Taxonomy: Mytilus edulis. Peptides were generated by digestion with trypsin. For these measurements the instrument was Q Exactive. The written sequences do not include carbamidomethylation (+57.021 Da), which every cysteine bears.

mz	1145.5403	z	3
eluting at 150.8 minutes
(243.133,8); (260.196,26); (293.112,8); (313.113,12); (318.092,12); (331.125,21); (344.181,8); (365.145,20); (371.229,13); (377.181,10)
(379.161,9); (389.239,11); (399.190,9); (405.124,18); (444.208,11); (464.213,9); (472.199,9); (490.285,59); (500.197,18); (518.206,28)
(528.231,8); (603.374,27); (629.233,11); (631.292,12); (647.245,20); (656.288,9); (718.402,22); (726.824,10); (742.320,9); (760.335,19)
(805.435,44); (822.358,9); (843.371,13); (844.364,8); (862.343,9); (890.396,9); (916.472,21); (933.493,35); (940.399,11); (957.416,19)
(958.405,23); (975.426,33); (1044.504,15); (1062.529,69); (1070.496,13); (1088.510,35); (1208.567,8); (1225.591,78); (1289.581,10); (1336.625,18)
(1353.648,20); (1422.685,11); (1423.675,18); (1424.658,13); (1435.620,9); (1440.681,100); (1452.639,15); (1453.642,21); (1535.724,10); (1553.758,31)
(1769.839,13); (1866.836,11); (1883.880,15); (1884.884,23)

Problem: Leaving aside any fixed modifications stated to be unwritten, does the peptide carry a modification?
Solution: No modifications to list.

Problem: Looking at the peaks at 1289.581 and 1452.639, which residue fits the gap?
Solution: The residue mass of tyrosine (Y) is 163.063, which matches the gap of 163.058.

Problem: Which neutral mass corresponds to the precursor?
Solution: That works out to 3433.599 Da: (m/z − 1.00728) × 3.

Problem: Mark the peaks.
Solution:
  260.196 y2
  389.239 y3
  490.285 y4
  603.374 y5
  718.402 y6
  805.435 y7
  933.493 y8
  1062.529 y9
  1225.591 y10
  1353.648 y11
  1440.681 y12
  1553.758 y13
  1769.839 y15
  1883.880 y16
  518.206 b5
  631.292 b6
  760.335 b7
  975.426 b9
  1088.510 b10
  1289.581 b12
  1452.639 b13
  371.229 y3-H2O
  1208.567 y10-NH3
  1336.625 y11-NH3
  1422.685 y12-H2O
  1866.836 y16-NH3
  500.197 b5-H2O
  742.320 b7-H2O
  843.371 b8-H2O
  957.416 b9-H2O
  958.405 b9-NH3
  1070.496 b10-H2O
  1435.620 b13-NH3
  1424.658 a13
  243.133 internal LE
  293.112 internal YE
  313.113 internal NSE-H2O
  318.092 internal SDD
  331.125 internal NSE
  344.181 internal LET
  365.145 internal SNY
  377.181 internal NYV
  379.161 internal SQY
  405.124 internal SSDD
  444.208 internal NSEI
  464.213 internal SNYV
  1453.642 b13 iso1
  1884.884 y16 iso1

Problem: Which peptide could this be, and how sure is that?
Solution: ISSDDLETNISNYVNSEISQYEQSDITELK 0.99